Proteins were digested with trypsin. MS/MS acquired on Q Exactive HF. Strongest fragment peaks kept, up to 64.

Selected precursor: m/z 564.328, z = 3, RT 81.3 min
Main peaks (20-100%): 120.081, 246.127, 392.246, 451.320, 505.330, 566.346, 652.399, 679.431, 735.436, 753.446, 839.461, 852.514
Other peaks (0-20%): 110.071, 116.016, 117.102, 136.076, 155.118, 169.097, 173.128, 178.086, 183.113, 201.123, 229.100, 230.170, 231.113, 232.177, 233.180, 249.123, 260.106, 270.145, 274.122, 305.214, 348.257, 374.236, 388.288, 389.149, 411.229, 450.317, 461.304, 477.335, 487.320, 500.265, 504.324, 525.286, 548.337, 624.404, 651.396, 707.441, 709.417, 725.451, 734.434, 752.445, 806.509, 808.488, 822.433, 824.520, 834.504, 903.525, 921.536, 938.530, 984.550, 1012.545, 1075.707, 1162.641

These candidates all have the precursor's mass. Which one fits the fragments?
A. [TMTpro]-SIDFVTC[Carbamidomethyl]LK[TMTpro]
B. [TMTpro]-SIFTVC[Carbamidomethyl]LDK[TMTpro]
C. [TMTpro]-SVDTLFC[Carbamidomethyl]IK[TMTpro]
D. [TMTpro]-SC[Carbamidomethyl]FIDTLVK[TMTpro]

Candidate B, [TMTpro]-SIFTVC[Carbamidomethyl]LDK[TMTpro].

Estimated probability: 99%
Peak annotations: [(120.081, "imm. F"), (173.128, "int. TV-CO"), (183.113, "int. TV-H2O"), (201.123, "int. TV"), (231.113, "int. FT-H2O"), (246.127, "int. C[Carbamidomethyl]L-CO"), (249.123, "int. FT"), (260.106, "int. VC[Carbamidomethyl]"), (274.122, "int. C[Carbamidomethyl]L"), (305.214, "intact tag"), (389.149, "int. C[Carbamidomethyl]LD"), (392.246, "b1"), (411.229, "y4-H2O^2"), (451.320, "y1"), (477.335, "a2"), (487.320, "b2-H2O"), (505.330, "b2"), (548.337, "y2-H2O"), (566.346, "y2"), (624.404, "a3"), (652.399, "b3"), (679.431, "y3"), (725.451, "a4"), (735.436, "b4-H2O"), (753.446, "b4"), (822.433, "y4-NH3"), (824.520, "a5"), (834.504, "b5-H2O"), (839.461, "y4"), (852.514, "b5"), (938.530, "y5"), (984.550, "a6"), (1012.545, "b6")]